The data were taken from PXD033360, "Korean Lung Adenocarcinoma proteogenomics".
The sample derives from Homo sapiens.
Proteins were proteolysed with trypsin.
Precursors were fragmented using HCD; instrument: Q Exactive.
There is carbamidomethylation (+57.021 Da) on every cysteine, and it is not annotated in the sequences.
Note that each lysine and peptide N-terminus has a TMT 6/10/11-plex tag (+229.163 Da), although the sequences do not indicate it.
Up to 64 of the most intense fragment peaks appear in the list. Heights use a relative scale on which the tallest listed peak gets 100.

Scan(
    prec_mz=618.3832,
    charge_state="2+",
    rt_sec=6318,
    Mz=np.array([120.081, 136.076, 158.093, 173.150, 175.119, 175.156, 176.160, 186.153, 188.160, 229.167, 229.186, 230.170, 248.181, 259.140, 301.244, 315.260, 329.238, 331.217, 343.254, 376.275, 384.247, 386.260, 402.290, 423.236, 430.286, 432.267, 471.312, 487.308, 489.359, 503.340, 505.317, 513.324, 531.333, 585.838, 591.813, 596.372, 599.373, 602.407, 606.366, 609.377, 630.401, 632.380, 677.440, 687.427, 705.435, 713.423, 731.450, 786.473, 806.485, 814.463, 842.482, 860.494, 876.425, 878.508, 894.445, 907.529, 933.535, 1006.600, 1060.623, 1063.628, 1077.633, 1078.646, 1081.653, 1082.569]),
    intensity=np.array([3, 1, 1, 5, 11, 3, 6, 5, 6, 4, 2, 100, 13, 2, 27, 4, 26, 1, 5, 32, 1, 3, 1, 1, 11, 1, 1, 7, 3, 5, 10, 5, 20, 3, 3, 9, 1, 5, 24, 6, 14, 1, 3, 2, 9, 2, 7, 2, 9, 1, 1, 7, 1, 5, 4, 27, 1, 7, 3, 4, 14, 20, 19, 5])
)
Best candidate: VTTVTEK, probability 99%
Modifications: only the fixed ones | Calculated mass: 1234.7538 Da | Precursor error: -1.6 ppm | Bond coverage: 6 of 6 | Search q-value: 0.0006 | Organism: Homo sapiens
Interpreted peaks: 376.275 y1 +K, 505.317 y2 +E, 606.366 y3 +T, 705.435 y4 +V, 806.485 y5 +T, 907.529 y6 +T, 329.238 b1 +V, 430.286 b2 +T, 531.333 b3 +T, 630.401 b4 +V, 731.450 b5 +T, 860.494 b6 +E, 487.308 y2-H2O, 687.427 y4-H2O, 513.324 b3-H2O, 842.482 b6-H2O, 301.244 a1, 402.290 a2, 503.340 a3, 602.407 a4, 609.377 precursor-H2O++, 230.170 tag ion
Likely co-fragmented peptide: IQQNTFTR (2+, m/z 618.85): 175.119 y1, 423.236 y3, 471.312 b2, 599.373 b3, 814.463 b5, 894.445 y7